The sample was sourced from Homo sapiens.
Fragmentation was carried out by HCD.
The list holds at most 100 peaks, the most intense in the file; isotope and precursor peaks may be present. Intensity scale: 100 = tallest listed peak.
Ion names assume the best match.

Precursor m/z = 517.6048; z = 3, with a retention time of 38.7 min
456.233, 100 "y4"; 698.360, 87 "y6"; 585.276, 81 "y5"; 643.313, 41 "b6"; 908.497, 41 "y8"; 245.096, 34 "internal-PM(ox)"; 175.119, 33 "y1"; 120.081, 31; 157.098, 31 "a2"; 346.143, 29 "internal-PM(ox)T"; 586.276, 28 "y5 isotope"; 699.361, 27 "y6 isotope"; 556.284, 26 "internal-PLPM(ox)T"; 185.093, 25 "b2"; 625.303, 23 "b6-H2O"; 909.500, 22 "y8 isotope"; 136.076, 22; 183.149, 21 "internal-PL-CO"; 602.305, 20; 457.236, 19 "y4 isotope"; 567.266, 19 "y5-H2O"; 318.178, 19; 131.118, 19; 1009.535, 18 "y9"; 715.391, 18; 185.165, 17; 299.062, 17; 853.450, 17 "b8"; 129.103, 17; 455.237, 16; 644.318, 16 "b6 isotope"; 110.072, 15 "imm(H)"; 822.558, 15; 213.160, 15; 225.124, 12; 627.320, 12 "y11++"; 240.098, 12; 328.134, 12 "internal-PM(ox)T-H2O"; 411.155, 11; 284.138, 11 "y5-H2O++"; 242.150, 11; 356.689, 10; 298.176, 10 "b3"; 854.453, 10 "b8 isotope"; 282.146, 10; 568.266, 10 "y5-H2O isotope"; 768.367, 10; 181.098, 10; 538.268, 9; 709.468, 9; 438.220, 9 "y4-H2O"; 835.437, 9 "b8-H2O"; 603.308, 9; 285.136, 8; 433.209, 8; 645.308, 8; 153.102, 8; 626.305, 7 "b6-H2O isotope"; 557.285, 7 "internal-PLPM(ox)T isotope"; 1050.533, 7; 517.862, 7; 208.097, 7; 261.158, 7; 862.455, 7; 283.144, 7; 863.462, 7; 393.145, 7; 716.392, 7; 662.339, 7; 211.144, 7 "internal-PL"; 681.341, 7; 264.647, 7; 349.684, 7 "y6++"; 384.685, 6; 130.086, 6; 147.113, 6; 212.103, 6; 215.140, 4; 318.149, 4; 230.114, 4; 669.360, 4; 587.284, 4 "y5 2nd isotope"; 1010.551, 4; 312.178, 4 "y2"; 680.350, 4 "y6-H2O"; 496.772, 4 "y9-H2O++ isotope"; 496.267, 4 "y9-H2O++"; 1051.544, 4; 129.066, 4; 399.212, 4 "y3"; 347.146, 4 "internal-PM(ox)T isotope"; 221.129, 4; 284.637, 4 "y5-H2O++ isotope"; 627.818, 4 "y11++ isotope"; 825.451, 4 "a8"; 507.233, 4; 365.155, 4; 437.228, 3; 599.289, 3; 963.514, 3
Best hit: SPLPM(ox)TPILEGSHR
Confidence: 99%
Modified residues: oxidation on M5
Theoretical neutral mass: 1549.7923 Da
Precursor mass error: +0.2 ppm
Matched intensity: 63%
Bonds covered: 10 of 13